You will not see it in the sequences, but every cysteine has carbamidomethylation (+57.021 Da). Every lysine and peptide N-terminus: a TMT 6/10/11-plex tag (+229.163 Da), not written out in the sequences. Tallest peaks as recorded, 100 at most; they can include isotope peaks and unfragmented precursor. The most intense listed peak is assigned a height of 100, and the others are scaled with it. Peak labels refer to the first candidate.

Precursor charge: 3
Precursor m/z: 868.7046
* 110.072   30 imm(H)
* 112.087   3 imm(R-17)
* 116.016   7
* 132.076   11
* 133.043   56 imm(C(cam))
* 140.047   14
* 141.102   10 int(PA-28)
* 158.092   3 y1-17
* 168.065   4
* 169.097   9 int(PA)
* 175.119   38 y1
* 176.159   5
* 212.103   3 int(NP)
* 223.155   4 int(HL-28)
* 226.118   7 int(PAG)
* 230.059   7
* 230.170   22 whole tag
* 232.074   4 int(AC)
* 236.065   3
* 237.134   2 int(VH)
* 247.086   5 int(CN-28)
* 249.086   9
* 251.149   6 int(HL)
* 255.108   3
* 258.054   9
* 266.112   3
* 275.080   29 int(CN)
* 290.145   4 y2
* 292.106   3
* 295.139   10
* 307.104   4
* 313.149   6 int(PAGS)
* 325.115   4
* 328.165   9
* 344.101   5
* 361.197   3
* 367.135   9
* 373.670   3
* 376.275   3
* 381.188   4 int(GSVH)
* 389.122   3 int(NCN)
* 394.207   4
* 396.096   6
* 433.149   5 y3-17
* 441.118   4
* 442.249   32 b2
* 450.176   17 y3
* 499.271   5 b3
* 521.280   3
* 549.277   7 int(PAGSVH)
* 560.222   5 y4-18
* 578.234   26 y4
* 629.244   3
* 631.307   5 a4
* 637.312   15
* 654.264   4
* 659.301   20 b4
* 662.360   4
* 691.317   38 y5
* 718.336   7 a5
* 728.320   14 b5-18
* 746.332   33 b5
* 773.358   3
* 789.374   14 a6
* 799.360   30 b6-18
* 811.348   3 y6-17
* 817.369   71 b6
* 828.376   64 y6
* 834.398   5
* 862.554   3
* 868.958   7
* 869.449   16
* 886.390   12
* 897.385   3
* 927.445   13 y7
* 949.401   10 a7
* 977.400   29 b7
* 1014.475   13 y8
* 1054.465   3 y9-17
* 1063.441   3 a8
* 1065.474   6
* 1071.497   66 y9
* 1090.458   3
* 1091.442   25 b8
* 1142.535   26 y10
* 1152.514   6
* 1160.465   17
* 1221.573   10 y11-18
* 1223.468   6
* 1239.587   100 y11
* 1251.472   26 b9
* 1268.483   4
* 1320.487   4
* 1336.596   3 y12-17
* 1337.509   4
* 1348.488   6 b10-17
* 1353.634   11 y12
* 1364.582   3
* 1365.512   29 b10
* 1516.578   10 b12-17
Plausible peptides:
  PDGCSACNCNPAGSVHLQCDR (confident, 99%)
Modified residues: only the fixed ones; Elemental formula: C98[13C]4H163N34[15N]O37S4; Theoretical neutral mass: 2603.0937 Da; Precursor mass error: -0.6 ppm; Share of listed intensity explained: 79%; Cleavages seen: 19 of 20; Protein's organism: Nematostella vectensis; Neutral mass: 2603.092 Da

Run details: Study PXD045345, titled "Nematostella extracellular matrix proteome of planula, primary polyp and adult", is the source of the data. Material from Nematostella vectensis was analysed. Conditions of this sample: material: decellularized mesoglea (extracellular matrix). The digestion used trypsin. Acquisition instrument: Q Exactive.